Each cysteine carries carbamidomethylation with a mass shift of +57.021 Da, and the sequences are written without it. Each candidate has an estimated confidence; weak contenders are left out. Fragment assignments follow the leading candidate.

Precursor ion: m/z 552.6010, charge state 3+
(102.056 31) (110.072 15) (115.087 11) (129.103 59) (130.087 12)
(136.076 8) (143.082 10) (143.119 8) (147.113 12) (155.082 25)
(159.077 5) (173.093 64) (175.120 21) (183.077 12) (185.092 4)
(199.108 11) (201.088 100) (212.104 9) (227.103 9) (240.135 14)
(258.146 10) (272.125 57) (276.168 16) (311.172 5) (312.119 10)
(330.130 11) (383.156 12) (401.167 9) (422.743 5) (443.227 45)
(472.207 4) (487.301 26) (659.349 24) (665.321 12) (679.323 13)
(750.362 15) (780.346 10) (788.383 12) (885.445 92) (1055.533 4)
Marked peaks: 102.056 imm. E, 173.093 a2, 175.120 y1, 183.077 b2-H2O, 199.108 internal-PE-CO, 201.088 b2, 227.103 internal-PE, 272.125 b3, 312.119 internal-EAE-H2O, 330.130 internal-EAE, 383.156 b4-H2O, 401.167 b4, 443.227 y8++, 472.207 b5, 487.301 y4, 659.349 y6, 788.383 y7, 885.445 y8
Putative peptide: AEAEAEAVPEGDSKPR
Probability: 99%
Mods: none | Precursor error: +0.8 ppm | Intensity explained: 66% | Bond coverage: 9 of 15 | Organism: Neurospora crassa | Measured neutral mass: 1654.781 Da | Order taken from the database: A1-E2, E6-V8, G11-D12, S13-P15

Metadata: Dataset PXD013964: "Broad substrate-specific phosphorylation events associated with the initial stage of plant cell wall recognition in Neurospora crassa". Source species: Neurospora crassa. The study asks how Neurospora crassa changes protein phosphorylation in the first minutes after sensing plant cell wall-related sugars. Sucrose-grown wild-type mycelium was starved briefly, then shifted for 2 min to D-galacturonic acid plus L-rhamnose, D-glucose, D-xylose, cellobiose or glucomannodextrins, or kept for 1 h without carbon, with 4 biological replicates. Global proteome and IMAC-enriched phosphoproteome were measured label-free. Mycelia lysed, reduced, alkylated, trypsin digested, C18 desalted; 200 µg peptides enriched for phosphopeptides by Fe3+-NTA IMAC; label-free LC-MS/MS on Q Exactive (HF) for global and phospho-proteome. Recorded for this sample: strain: FGSC 2489; genotype: wild type; medium: Vogel's salts, pre-grown on 2% sucrose; treatment: D-xylose; dose: 2 mM; time: 2 minute. For digestion, trypsin was used.